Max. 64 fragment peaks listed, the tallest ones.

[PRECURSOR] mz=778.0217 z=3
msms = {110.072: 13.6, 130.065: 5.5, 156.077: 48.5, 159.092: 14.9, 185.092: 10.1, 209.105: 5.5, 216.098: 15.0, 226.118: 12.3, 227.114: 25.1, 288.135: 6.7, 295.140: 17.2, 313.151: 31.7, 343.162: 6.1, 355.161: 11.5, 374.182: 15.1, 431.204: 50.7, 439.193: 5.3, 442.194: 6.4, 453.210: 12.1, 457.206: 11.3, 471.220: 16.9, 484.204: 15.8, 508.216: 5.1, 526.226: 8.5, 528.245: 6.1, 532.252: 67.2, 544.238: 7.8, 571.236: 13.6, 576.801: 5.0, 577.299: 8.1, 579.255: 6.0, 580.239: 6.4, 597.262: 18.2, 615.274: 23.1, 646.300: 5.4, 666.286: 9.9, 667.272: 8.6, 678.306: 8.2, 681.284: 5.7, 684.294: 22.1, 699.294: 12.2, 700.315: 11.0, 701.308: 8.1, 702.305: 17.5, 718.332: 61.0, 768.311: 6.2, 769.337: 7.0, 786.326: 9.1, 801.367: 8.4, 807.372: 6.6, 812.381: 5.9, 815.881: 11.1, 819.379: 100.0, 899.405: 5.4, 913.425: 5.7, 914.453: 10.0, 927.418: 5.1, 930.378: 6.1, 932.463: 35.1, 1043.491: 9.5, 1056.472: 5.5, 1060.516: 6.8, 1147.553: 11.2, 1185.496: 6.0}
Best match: ASPSQGSSPQEESQLTWTGFAH, probability 99%
Modified residues: none; Calculated monoisotopic mass: 2331.0404 Da; Precursor mass error: +1.2 ppm; Backbone bonds with an ion: 16 of 21; Species: Homo sapiens; Order not fixed by the main ion series: A1-S4, P9-Q10
Explained peaks:
imm(H)	110.072
y1+	156.077
imm(W)	159.092
int. SP	185.092
y2-H2O+	209.105
int. SQ	216.098
int. PQ	226.118
y2+	227.114
int. TW	288.135
int. PSQ-H2O	295.140
int. PSQ	313.151
b4+	343.162
int. PQE	355.161
y3+	374.182
y4+	431.204
int. SPQE	442.194
b5-H2O+	453.210
int. PSQGS	457.206
b5+	471.220
int. PQEE	484.204
b6+	528.245
y5+	532.252
int. PSQGSS	544.238
int. PQEES	571.236
b7-H2O+	597.262
b7+	615.274
b8-H2O+	684.294
int. PQEESQ	699.294
y6-H2O+	700.315
b8+	702.305
y6+	718.332
y7-H2O+	801.367
y14-NH3++	807.372
y14++	815.881
y7+	819.379
y8-H2O+	914.453
b10+	927.418
y8+	932.463
y9-NH3+	1043.491
y9+	1060.516
y10+	1147.553
b12+	1185.496

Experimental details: Biological source: Homo sapiens. Precursor fragmentation: HCD.